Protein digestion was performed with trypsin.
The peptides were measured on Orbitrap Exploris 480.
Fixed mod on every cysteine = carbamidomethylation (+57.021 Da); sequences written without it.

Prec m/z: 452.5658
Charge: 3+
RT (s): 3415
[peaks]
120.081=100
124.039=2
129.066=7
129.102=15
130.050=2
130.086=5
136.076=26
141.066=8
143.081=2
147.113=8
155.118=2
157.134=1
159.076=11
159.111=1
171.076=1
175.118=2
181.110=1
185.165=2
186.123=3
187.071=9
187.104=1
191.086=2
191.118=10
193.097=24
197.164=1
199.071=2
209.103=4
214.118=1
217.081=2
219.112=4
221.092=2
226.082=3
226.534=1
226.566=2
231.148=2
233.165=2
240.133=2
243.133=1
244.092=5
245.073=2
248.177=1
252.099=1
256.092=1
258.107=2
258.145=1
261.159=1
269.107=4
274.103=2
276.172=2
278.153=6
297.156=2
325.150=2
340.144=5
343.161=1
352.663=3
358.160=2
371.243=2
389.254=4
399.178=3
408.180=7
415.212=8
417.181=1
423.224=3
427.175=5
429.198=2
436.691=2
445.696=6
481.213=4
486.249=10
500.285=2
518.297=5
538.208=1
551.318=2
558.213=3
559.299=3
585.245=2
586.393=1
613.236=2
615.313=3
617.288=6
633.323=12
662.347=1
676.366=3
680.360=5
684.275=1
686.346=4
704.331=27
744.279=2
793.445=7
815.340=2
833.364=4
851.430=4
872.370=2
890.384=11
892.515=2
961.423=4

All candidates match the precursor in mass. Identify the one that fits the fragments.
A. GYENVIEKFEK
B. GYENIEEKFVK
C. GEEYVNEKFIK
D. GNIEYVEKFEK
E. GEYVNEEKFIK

(A)
Matched b and y ion counts: 7 for A, 3 for B, 2 for C, 4 for D and 3 for E.

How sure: almost certain, 99%
Peak identities:
- 147.113: y(1)
- 423.224: y(3)
- 551.318: y(4)
- 680.360: y(5)
- 793.445: y(6)
- 892.515: y(7)
- 221.092: b(2)
- 129.102: y(1)-H2O
- 130.086: y(1)-NH3
- 258.145: y(2)-H2O
- 662.347: y(5)-H2O
- 559.299: y(9)-H2O²⁺
- 193.097: a(2)
- 325.150: int ENV-H2O
- 343.161: int ENV
- 518.297: int IEKF
- 120.081: Imm-F
- 136.076: Imm-Y